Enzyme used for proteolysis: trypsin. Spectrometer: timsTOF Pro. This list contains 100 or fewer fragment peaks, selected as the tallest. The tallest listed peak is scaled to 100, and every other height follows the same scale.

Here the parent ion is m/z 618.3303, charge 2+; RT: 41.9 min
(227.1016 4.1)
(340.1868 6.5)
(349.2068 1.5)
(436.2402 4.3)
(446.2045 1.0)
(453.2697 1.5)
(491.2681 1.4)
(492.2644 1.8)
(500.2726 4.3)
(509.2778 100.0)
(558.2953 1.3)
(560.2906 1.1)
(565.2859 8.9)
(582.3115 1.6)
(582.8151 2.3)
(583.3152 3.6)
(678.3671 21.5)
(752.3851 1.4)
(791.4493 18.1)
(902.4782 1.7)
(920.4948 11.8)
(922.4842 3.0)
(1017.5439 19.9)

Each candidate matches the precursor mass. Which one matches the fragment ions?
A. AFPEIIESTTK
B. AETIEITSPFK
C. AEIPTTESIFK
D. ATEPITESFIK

Result: A, AFPEIIESTTK. The matched b and y ions number 10 for A, 1 for B, 2 for C and 1 for D.

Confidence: confident
Interpreted peaks: 509.28 y9++ | 678.37 y6 | 1017.54 y9 | 791.45 y7 | 920.49 y8 | 565.29 y5 | 340.19 internal PEI | 500.27 y9-H2O++ | 436.24 y4 | 227.10 internal PE | 582.82 y10++ | 902.48 y8-H2O | 582.31 internal PEIIE | 453.27 internal PEII | 349.21 y3 | 558.30 b5